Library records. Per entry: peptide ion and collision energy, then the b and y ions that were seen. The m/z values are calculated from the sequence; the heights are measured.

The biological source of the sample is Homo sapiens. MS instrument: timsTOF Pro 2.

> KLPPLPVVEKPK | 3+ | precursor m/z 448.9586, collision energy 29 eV
244.166 / 63 y2,
339.239 / 32 b3,
372.261 / 46 y3,
398.750 / 73 y7^2,
436.292 / 35 b4,
501.303 / 38 y4,
503.818 / 43 y9^2,
549.376 / 83 b5,
552.345 / 46 y10^2,
600.372 / 100 y5,
646.429 / 37 b6,
699.440 / 42 y6,
745.497 / 34 b7,
796.493 / 64 y7,
909.577 / 38 y8,
1006.630 / 31 y9

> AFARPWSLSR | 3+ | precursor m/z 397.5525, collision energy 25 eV
462.267 / 26 y4,
465.253 / 18 b8^2,
486.772 / 100 y8^2,
560.307 / 62 y9^2,
745.399 / 84 y6,
929.499 / 7 b8

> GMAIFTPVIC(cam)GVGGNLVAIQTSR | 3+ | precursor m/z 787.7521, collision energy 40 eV
260.106 / 41 b3,
363.199 / 50 y3,
373.190 / 36 b4,
387.727 / 94 y7^2,
491.257 / 24 y4,
604.341 / 64 y5,
621.307 / 43 b6,
675.378 / 100 y6,
718.359 / 21 b7,
774.447 / 64 y7,
817.428 / 43 b8,
822.448 / 6 y16^2,
870.975 / 66 y17^2,
887.531 / 50 y8,
921.499 / 65 y18^2,
930.512 / 28 b9,
1001.574 / 57 y9,
1058.595 / 48 y10,
1115.617 / 56 y11,
1214.685 / 20 y12

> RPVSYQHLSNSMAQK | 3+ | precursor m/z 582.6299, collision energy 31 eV
434.725 / 100 b7^2,
440.262 / 47 b4,
477.249 / 46 y4,
491.267 / 16 b8^2,
508.253 / 76 y9^2,
564.281 / 65 y5,
591.804 / 97 b10^2,
603.325 / 82 b5,
635.320 / 78 b11^2,
731.383 / 67 b6,
736.359 / 61 b13^2,
765.356 / 42 y7,
800.388 / 72 b14^2,
878.440 / 56 y8,
1015.499 / 49 y9

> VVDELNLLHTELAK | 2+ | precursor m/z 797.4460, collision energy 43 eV
314.171 / 83 b3,
331.234 / 45 y3,
443.214 / 41 b4,
460.277 / 47 y4,
561.324 / 51 y5,
670.341 / 70 b6,
698.383 / 25 y6,
783.425 / 36 b7,
811.467 / 60 y7,
896.509 / 32 b8,
924.551 / 28 y8,
1038.594 / 100 y9,
1151.678 / 40 y10,
1263.658 / 29 b11,
1280.721 / 31 y11,
1376.742 / 39 b12,
1395.748 / 19 y12,
1494.816 / 30 y13

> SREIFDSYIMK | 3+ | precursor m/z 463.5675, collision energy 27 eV
278.153 / 99 y2,
373.183 / 88 b3,
391.237 / 56 y3,
486.267 / 88 b4,
554.301 / 71 y4,
633.336 / 58 b5,
641.333 / 100 y5,
748.362 / 46 b6,
756.360 / 75 y6

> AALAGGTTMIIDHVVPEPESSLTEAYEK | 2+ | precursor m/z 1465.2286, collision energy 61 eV
441.246 / 61 b6,
510.256 / 87 y4,
740.346 / 83 y6,
774.381 / 100 b9,
887.466 / 28 b10,
940.462 / 13 y8,
1027.494 / 73 y9,
1115.577 / 73 b12,
1252.635 / 59 b13,
1253.590 / 37 y11,
1351.704 / 13 b14,
1479.685 / 87 y13,
1578.753 / 70 y14

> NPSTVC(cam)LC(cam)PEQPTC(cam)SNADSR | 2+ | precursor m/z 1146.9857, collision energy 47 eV
772.366 / 74 b7,
809.321 / 13 y7,
910.368 / 88 y8,
932.396 / 80 b8,
1007.421 / 43 y9,
1286.550 / 100 b11,
1361.575 / 99 y12,
1521.606 / 13 y13,
1644.682 / 13 b14